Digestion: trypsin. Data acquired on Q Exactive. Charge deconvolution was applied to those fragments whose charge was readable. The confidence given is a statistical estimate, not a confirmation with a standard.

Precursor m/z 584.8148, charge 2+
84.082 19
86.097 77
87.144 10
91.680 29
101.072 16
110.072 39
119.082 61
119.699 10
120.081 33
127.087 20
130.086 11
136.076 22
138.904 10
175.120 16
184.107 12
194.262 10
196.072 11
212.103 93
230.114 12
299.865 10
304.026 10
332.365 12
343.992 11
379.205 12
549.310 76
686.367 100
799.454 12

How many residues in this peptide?
Residue count: 11.

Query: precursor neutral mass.
1167.615 Da, where the mass equals 2 times (m/z − 1.00728).

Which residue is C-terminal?
Arginine, symbol R.

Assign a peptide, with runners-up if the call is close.
TGPNLHGLFGR
How sure: confident, 99%

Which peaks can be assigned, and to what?
175.120: y_1 +R
379.205: y_3 +FG
549.310: y_5 +GL
686.367: y_6 +H
799.454: y_7 +L
184.107: int. PN-CO
212.103: int. PN
86.097: immonium L/I
110.072: immonium H
120.081: immonium F